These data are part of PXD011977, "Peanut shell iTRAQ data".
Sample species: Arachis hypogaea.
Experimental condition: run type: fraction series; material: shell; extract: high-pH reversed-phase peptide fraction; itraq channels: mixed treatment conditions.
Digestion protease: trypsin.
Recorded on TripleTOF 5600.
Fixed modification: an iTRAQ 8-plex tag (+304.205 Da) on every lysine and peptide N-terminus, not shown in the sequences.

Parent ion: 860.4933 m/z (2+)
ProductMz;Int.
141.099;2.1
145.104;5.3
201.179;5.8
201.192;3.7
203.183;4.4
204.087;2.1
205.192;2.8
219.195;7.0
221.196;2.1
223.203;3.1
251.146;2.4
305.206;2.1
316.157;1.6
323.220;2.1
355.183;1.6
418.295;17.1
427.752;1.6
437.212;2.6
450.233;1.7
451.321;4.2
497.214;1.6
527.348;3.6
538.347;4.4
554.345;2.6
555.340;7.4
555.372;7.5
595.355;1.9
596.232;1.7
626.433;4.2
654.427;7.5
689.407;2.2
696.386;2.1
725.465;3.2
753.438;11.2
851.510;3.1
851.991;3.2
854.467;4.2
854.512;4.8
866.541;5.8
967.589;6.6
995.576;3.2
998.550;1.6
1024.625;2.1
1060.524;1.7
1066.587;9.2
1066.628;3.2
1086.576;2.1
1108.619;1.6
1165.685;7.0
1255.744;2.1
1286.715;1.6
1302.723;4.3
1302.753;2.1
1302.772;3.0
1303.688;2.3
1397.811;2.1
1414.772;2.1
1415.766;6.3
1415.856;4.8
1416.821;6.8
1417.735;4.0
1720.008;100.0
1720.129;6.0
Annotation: y(1) (451.321), y(2) (538.347), y(5) (753.438), y(6) (866.541), y(7) (995.576), y(8) (1066.587), y(9) (1165.685), y(10) (1302.723), b(1) (418.295), b(3) (654.427), b(4) (725.465), b(5) (854.512), b(5)^2 (427.752), b(6) (967.589), b(7) (1024.625), a(3) (626.433), p-18^2 (851.510), p-17^2 (851.991)
Putative IDs:
- LHVAEIGTGSK (99%)
Formula: C62[13C]14H130N20[15N]2O22; Mass error: -24.4 ppm; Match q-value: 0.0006; Observed mass: 1718.972 Da